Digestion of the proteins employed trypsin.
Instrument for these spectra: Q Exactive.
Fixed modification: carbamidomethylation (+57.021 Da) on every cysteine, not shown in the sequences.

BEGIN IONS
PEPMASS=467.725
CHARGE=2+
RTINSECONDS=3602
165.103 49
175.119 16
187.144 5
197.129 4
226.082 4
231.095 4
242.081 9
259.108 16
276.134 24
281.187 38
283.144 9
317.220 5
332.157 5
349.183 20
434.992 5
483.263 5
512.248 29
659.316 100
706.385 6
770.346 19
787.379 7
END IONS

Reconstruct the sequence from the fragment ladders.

The neutral mass is 933.435 Da for the 2+ precursor at m/z 467.725.

y series read C-terminus first; origin at water plus a proton (19.018):
y1 175.119: +156.101 = R
y3 349.183: +174.064 = a mass that would fit S + S
y4 512.248: +163.065 = Y
y5 659.316: +147.068 = F
y6 787.379: +128.063 = Q
Step from the last y ion to MH+: 147.06 = F

Combined: FQFY<gap 174.064>R. These steps give only the mass of each gap.

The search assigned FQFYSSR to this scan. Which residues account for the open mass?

174.064: SS, 174.064 by calculation
Whole peptide: calculated 933.434 Da, measured 933.435.

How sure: 99%
Assigned peaks: y1 at 175.119, y3 at 349.183, y4 at 512.248, y5 at 659.316, y6 at 787.379, b2 at 276.134, y3-NH3 at 332.157, y6-NH3 at 770.346, b2-NH3 at 259.108